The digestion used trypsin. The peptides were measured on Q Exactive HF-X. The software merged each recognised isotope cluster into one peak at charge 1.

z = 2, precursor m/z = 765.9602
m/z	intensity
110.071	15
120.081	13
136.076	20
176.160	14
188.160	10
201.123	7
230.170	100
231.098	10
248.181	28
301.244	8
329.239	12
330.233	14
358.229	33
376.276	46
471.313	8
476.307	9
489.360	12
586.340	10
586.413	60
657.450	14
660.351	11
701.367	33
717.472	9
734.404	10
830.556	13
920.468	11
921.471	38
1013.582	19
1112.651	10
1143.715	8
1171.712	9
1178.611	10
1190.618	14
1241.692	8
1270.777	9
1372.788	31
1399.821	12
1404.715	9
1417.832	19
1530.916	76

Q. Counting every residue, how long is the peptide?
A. 9 residues in total.

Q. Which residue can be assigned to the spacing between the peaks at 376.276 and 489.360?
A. The observed gap, 113.084, agrees with the residue mass of leucine or isoleucine (L/I), 113.084.

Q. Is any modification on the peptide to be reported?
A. Yes. Reportable: a TMT 6/10/11-plex tag on the N-terminus and a TMT 6/10/11-plex tag on K9.

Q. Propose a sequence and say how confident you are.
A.
#1 (tmt)-QEVDILDLK(tmt) (0.99)

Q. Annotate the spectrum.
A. 230.170 (tag ion), 1530.916 (parent), 376.276 (y1), 701.367 (b4), 358.229 (b1), 330.233 (a1), 830.556 (y5), 489.360 (y2), 586.340 (b3), 717.472 (y4)

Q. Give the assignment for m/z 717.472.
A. The ion observed at m/z 717.472 is y4. It represents the last 4 residues (LDLK), charge 1+.

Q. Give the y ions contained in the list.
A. y1, y2, y4 and y5.

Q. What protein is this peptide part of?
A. Kinesin-like protein KIF15 (KIF15, Q9NS87), residues 1036 to 1044.

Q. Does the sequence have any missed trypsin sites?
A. No.